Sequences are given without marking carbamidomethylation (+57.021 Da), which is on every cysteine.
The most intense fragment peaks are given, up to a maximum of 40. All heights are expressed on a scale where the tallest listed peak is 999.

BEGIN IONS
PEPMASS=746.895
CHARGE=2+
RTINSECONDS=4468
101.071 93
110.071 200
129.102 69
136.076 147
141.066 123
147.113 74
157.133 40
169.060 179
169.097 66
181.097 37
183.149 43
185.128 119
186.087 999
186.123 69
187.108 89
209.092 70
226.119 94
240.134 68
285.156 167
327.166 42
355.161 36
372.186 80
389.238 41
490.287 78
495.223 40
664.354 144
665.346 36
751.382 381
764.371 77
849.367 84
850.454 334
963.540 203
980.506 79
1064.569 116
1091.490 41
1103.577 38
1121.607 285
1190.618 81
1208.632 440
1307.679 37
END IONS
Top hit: ANVSGTLVSSSTLEK
Confidence in the match: confident
Bonds covered: 11 of 14; Taxon: Homo sapiens; Residues whose order the peaks leave open: A1-N2, L13-E14
Annotation: 147.113 y1+, 389.238 y3+, 490.287 y4+, 664.354 y6+, 751.382 y7+, 850.454 y8+, 963.540 y9+, 1064.569 y10+, 1121.607 y11+, 1208.632 y12+, 186.087 b2+, 285.156 b3+, 372.186 b4+, 129.102 y1-H2O+, 1103.577 y11-H2O+, 1190.618 y12-H2O+, 169.060 b2-NH3+, 355.161 b4-NH3+, 169.097 VS-H2O internal, 187.108 VS internal

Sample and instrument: Taxon: Homo sapiens. The sample: material: cultured cells; method: SILAC triplex (light, medium, heavy), Q Exactive HCD DDA; mixed cell types: embryonic stem cells, embryonic stem cell-derived MSC, bone marrow-derived MSC; extract: chromatin-bound protein fraction; fraction: 6. Method used for fragmentation: HCD.